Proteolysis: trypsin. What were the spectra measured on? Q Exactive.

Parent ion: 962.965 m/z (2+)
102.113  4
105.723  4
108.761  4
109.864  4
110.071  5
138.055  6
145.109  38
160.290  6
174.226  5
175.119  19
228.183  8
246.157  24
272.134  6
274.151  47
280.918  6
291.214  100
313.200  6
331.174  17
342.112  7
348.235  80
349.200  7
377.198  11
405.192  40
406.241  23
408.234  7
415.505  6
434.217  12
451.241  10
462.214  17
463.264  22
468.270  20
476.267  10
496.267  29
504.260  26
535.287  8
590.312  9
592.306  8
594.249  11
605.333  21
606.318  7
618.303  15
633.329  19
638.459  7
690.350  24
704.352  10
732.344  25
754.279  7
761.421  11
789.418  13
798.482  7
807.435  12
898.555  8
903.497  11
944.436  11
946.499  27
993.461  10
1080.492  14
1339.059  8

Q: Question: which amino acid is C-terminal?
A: Lysine, symbol K.

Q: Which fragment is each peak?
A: 291.214 is y1 | 348.235 is y2 | 463.264 is y3 | 592.306 is y4 | 993.461 is y9 | 1080.492 is y10 | 274.151 is b1 | 405.192 is b2 | 504.260 is b3 | 618.303 is b4 | 732.344 is b5 | 246.157 is a1 | 377.198 is a2 | 476.267 is a3 | 590.312 is a4 | 704.352 is a5 | 145.109 is cleaved tag

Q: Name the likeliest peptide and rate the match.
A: [+144.1021]-EMVNNLSGASGEEDGK[+144.1021]
Certainty: high, 99%